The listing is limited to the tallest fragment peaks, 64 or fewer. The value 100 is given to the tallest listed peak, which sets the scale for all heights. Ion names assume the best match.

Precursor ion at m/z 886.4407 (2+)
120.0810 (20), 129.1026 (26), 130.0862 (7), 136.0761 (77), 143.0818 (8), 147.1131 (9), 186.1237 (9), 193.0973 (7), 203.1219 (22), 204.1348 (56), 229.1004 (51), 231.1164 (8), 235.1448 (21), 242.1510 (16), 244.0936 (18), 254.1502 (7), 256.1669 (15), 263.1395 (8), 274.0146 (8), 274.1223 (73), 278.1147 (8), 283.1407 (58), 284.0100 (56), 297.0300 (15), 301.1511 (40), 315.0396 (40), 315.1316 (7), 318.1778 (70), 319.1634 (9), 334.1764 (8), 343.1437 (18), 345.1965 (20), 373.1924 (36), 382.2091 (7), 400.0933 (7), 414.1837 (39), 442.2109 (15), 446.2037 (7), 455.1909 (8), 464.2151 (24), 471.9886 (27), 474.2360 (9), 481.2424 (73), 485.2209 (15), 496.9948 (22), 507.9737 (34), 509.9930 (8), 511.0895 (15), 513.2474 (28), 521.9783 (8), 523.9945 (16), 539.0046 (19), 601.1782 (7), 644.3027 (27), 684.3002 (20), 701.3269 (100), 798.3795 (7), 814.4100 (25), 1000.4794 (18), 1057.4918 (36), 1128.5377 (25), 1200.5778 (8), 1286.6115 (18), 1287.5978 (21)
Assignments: [(147.11, "y_1"), (204.13, "y_2"), (318.18, "y_3"), (481.24, "y_4"), (644.30, "y_5"), (701.33, "y_6"), (814.41, "y_7"), (1000.48, "y_9"), (1057.49, "y_10"), (1128.54, "y_11"), (1286.61, "y_13"), (143.08, "b_2"), (274.12, "b_3"), (373.19, "b_4"), (129.10, "y_1-18"), (130.09, "y_1-17"), (186.12, "y_2-18"), (301.15, "y_3-17"), (464.22, "y_4-17"), (684.30, "y_6-17"), (345.20, "a_4"), (203.12, "MV-28 internal"), (231.12, "MV internal"), (242.15, "ALG internal"), (244.09, "AGD internal"), (278.11, "YN internal"), (315.13, "AAGD internal"), (334.18, "LGY internal"), (136.08, "imm Y")]
Peptide call: AAMVLSAAGDALGYYNGK (confidence 99%)
Formula: C78H122N20O25S
Mass error: +3.3 ppm
Backbone bonds with an ion: 14 of 17
From protein: ADP-ribosylhydrolase ARH1 (ADPRH, P54922)
Position in protein: 6-23
Observed mass: 1770.867 Da

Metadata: The sample analysed here came from Homo sapiens. MS2 fragmentation method: HCD.